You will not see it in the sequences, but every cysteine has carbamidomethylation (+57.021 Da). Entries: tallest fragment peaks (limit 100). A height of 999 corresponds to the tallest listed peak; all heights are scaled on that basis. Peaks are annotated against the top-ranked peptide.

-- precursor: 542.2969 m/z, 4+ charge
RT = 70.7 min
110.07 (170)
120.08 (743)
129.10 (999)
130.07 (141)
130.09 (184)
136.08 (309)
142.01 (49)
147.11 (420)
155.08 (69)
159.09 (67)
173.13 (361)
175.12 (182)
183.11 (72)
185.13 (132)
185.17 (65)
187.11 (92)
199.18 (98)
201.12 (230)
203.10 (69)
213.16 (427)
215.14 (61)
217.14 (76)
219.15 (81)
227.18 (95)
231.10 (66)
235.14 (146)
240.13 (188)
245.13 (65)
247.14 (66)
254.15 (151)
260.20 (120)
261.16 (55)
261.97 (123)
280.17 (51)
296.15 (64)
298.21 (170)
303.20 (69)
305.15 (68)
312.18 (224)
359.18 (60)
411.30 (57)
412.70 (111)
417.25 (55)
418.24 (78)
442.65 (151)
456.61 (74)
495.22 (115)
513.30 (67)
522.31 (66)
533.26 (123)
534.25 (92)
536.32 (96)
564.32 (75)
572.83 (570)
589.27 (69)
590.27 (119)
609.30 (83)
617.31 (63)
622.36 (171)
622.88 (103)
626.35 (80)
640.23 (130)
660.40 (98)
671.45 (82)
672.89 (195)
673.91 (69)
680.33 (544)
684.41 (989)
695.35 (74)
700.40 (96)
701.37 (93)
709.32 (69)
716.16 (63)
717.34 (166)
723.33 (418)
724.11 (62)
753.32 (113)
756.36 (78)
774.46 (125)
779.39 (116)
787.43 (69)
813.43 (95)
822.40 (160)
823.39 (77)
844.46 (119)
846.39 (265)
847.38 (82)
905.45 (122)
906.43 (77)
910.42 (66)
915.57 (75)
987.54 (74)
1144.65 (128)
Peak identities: y1 +K at 147.11, y2 +I at 260.20, y6 at 671.45, y9(2+) +EDK at 522.31, y10 +T at 1144.65, y10(2+) at 572.83, y11(2+) +V at 622.36, y12(2+) +T at 672.89, y15(2+) +DEV at 844.46, b2 +IL at 227.18, b4(2+) +HD at 240.13, b6 +DE at 723.33, b7 +V at 822.40, y1-H2O at 129.10, y1-NH3 at 130.09, y9-H2O(2+) at 513.30, y10-NH3(2+) at 564.32, b8-H2O at 905.45, a2 at 199.18, internal-ALI at 298.21, H immonium at 110.07
Candidates:
- ILHDDEVTVTEDKLNALIK (confidence 0.99)
Molecular formula: C95H160N24O33 | Error: +0.2 ppm | Backbone bonds with an ion: 10 of 18 | Termini: one end was not made by the enzyme

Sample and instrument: The sample was prepared from Danio rerio. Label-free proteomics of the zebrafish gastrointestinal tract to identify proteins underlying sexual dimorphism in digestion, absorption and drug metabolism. Sample conditions: material: gastrointestinal tract. Proteolysis was carried out with trypsin. Acquired on Q Exactive HF with HCD.